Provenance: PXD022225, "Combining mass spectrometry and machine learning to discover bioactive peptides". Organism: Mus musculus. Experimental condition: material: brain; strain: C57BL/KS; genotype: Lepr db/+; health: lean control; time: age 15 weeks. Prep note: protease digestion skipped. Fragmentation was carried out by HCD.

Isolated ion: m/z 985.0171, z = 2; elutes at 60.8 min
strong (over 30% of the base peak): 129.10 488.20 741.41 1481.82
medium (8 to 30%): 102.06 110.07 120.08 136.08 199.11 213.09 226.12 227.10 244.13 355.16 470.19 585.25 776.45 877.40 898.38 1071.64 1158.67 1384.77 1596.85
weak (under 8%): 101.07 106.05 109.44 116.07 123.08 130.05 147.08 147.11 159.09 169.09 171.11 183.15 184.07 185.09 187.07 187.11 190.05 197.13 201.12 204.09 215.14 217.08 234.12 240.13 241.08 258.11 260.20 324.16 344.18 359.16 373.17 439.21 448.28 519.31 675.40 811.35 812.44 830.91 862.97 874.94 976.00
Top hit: [Acetyl]-SDKDPPESPVVTGVASTLK, very strong, 99%
Modifications: acetylation on the N-terminus | Monoisotopic mass: 1968.0052 Da | Precursor error: +7.4 ppm | Intensity explained: 75% | Backbone bonds with an ion: 13 of 18 | Protein match: Protein FAM114A2 (Fam114a2, Q8VE88)
Assigned peaks:
y_1+ 147.11
y_2+ 260.20
y_4+ 448.28
y_5+ 519.31
y_7+ 675.40
y_8+ 776.45
y_11+ 1071.64
y_12+ 1158.67
y_14+ 1384.77
y_15+ 1481.82
y_15++ 741.41
y_16+ 1596.85
y_17++ 862.97
b_1+ 130.05
b_3+ 373.17
b_4+ 488.20
b_5+ 585.25
b_7+ 811.35
b_8+ 898.38
y_1-H2O+ 129.10
b_3-H2O+ 355.16
b_4-H2O+ 470.19
a_1+ 102.06
a_2+ 217.08
precursor-H2O++ 976.00
internal-VA 171.11
internal-SP 185.09
internal-PV 197.13
internal-PE-CO 199.11
internal-VT 201.12
internal-DP 213.09
internal-TL 215.14
internal-PE 227.10
internal-DK 244.13
internal-PPE 324.16
internal-DKD 359.16